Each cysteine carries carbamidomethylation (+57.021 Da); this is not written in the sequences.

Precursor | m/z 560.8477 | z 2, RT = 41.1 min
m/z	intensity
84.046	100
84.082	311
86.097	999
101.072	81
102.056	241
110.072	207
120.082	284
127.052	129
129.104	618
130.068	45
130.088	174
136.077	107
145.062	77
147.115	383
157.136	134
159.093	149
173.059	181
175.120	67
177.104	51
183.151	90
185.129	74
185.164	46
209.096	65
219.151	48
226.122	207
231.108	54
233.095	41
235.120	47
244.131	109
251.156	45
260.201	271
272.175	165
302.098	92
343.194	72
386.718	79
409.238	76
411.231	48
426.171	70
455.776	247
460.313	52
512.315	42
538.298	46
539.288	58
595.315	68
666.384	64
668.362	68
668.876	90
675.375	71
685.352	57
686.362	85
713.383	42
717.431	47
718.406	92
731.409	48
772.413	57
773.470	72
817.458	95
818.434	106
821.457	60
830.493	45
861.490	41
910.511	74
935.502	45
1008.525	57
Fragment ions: {"147.115": "y1", "260.201": "y2", "460.313": "y4", "773.470": "y7", "455.776": "y8++", "512.315": "y9++", "861.490": "b8", "129.104": "y1-H2O", "130.088": "y1-NH3", "183.151": "a2", "84.046": "immonium E-H2O", "84.082": "immonium K-NH3", "86.097": "immonium L/I", "102.056": "immonium E", "110.072": "immonium H"}
Match: PLHEIALSIK
Estimated confidence: near certain
Modified residues: none
Source protein: ATP-dependent RNA helicase A (DHX9, Q08211)
Taxon: Homo sapiens
Precursor neutral mass: 1119.681 Da
Specificity: one end was not made by the enzyme
Residues the ladder does not order: E4-A6, L7-S8

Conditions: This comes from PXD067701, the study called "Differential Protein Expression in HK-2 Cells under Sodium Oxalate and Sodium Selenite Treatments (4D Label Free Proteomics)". Biological source: Homo sapiens. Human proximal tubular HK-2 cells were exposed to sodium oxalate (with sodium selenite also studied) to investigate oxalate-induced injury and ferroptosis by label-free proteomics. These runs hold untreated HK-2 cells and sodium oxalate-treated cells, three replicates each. Sample conditions: strain: HK-2; material: cells. Protease for the digest: trypsin. Instrument used: Q Exactive. Fragmentation used: HCD.